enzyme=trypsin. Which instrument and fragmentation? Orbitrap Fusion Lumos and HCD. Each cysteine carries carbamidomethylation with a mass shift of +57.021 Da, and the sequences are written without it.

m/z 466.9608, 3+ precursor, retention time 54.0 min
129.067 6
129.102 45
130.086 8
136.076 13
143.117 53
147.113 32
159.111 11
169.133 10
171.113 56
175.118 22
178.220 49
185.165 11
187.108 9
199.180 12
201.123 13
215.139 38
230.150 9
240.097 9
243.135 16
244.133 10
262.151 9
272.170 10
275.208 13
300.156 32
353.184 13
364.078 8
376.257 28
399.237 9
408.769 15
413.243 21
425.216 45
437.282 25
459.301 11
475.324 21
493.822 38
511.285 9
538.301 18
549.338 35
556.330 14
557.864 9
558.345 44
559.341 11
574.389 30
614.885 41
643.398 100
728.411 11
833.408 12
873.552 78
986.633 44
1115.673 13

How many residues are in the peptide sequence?
Peptide length = 12 residues.

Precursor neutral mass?
1397.861 Da, which is the difference m/z − 1.00728 multiplied by 3.

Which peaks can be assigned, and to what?
y11²⁺: 643.398
y7: 873.552
b2: 171.113
a2: 143.117
y1-H2O: 129.102
y9²⁺: 558.345
y8: 986.633
y10²⁺: 614.885
internal-LE-CO: 215.139
y8²⁺: 493.822
y9-H2O²⁺: 549.338
y1: 147.113
internal-GLE: 300.156
y5: 574.389
y3: 376.257
y7²⁺: 437.282
y4: 475.324
b4: 413.243
internal-LE: 243.135
y6²⁺: 408.769
y2: 275.208
y9: 1115.673
internal-VT: 201.123
internal-GK(gg)V: 399.237
internal-TK: 230.150
y1-NH3: 130.086

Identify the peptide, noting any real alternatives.
LGLELGK(gg)VVTKK (prob. 0.99)

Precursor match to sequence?
theoretical_mz=466.9608; error=0.0 ppm.

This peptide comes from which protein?
Ribose-phosphate pyrophosphokinase 1 (PRPS1, P60891), residues 23 to 34 (shared; other genes: 2).